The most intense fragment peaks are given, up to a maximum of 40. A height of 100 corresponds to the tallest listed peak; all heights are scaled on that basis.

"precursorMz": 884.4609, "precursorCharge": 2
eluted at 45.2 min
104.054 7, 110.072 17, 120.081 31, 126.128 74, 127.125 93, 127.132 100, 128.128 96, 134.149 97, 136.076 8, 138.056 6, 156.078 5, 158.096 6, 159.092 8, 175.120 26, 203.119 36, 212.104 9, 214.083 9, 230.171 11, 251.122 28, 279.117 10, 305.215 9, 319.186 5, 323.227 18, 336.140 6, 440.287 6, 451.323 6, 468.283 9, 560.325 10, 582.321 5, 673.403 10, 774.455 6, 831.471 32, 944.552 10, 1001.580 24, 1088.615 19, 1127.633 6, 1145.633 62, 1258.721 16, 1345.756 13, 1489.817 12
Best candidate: FMGSSLGSGLGTLGNTIR (near certain, 99%)
PTMs: none; Elemental formula: C75H126N22O25S; Monoisotopic mass: 1766.8985 Da; Explained intensity: 35%; Protein's organism: Mus musculus; Precursor neutral mass: 1766.907 Da
Fragment ions: y1+ (175.120), y5+ (560.325), y6+ (673.403), y7+ (774.455), y8+ (831.471), y9+ (944.552), y10+ (1001.580), y11+ (1088.615), y12+ (1145.633), y13+ (1258.721), y14+ (1345.756), y16+ (1489.817), b2+ (279.117), b3+ (336.140), y1-NH3+ (158.096), y12-H2O+ (1127.633), a2+ (251.122), M immonium (104.054), F immonium (120.081)

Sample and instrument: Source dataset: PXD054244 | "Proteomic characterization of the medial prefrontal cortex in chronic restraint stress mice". The analysed material came from Mus musculus. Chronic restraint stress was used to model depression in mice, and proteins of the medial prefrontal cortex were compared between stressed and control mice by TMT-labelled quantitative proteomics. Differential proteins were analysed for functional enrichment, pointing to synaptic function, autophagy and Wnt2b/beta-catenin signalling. Recorded for this sample: material: medial prefrontal cortex. The protease used was trypsin. The mass spectrometer used for acquisition was Orbitrap Fusion Lumos.